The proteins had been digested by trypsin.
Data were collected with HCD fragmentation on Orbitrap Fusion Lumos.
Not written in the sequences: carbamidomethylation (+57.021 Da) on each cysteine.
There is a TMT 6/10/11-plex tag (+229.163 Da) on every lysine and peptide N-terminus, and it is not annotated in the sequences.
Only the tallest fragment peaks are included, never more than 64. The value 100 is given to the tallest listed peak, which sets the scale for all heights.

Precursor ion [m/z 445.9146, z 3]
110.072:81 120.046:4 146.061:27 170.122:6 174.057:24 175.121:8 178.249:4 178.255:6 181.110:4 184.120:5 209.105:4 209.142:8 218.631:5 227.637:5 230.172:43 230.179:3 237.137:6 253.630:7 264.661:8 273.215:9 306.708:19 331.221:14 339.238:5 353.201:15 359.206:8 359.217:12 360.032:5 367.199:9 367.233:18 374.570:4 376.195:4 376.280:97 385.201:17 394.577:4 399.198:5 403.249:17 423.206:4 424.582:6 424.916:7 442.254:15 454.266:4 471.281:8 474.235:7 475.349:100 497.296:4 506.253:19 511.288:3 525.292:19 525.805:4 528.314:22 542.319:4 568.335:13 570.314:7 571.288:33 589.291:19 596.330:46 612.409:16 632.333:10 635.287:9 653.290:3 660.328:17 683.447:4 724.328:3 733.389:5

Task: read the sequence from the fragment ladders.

The precursor at m/z 445.9146, charge 3+, has a neutral mass of 1334.722 Da.

y series, read from the C-terminus, starting from water plus a proton (19.018):
y1 376.280: +357.262 = K(+229.16)
y2 475.349: +99.069 = V
y3 612.409: +137.060 = H
y4 683.447: +71.038 = A
Spacing between the final y ion and MH+: 652.28 = unidentified residues

b ions read from the N-terminal end; the starting point is a proton (1.007):
b1 359.217: +358.210 = E with the terminal +229.16
b2 506.253: +147.036 = M(+15.99)
b3 653.290: +147.037 = M(+15.99)
b4 724.328: +71.038 = A
Delta (MH+ - H2O - last b): 593.39 = unidentified residues

This spectrum was matched to EM(+15.99)M(+15.99)AHVK, which has a computed mass of 1334.709 Da.

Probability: 99%
Peak annotations:
  110.072 imm H
  230.172 cleaved tag
  306.708 y3++
  331.221 a1
  359.217 b1
  376.280 y1
  424.582 parent-CH4SO+++
  424.916 parent-CH4SO+++ isotope
  442.254 b2-CH4SO
  475.349 y2
  506.253 b2
  589.291 b3-CH4SO
  612.409 y3
  653.290 b3
  660.328 b4-CH4SO
  683.447 y4
  724.328 b4